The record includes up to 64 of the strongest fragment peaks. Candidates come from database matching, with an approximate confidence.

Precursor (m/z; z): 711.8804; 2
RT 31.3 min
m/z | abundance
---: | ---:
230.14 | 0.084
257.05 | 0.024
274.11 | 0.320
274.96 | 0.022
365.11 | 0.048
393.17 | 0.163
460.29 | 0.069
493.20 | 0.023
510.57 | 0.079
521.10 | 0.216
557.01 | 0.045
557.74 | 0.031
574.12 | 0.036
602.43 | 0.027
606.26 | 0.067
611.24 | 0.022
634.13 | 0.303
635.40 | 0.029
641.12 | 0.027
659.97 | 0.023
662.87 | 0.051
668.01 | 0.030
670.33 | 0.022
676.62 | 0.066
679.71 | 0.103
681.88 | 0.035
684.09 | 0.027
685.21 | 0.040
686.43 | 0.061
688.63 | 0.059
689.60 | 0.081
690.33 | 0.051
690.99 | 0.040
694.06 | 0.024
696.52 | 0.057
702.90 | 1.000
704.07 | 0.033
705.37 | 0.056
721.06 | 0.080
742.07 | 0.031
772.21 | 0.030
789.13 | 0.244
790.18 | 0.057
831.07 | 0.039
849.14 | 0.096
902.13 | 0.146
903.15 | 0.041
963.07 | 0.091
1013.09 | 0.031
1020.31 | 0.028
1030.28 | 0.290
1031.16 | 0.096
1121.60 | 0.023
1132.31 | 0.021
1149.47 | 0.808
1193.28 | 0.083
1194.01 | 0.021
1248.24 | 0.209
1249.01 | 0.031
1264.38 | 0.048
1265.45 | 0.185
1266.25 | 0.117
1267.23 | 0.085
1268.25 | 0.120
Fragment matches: 257.05 [y2-NH3+], 274.11 [y2+], 365.11 [a1+], 393.17 [b1+], 493.20 [a2+], 521.10 [b2+], 557.01 [y5-NH3+], 574.12 [y5+], 606.26 [a3+], 634.13 [b3+], 684.09 [y6-H2O+], 685.21 [y6-NH3+], 702.90 [prec-H2O++], 721.06 [b4+], 772.21 [y7-NH3+], 789.13 [y7+], 790.18 [y7+ 13C], 831.07 [b5-H2O+], 849.14 [b5+], 902.13 [y8+], 903.15 [y8+ 13C], 963.07 [b6+], 1020.31 [b7+], 1030.28 [y9+], 1031.16 [y9+ 13C], 1132.31 [b8-NH3+], 1149.47 [b8+], 1248.24 [b9+]
Likeliest peptide: (+229.16)-YQISQNGEVR (99%)
PTMs: a TMT 6/10/11-plex tag on the N-terminus; Formula: C58[13C]4H100N17[15N]O20; Share of listed intensity explained: 70%; Bond coverage: 9 of 9; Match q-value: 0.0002; Protein match: 5'-3' exoribonuclease 1 (Xrn1, P97789); Residues: 806-815; Neutral mass: 1421.746 Da

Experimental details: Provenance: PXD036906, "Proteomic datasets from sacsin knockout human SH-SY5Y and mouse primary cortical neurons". Taxonomy: Mus musculus. Enzymatic digestion was performed using trypsin. The fragmentation method was CID. Fragments were measured at unit resolution, so match them within 0.5 m/z.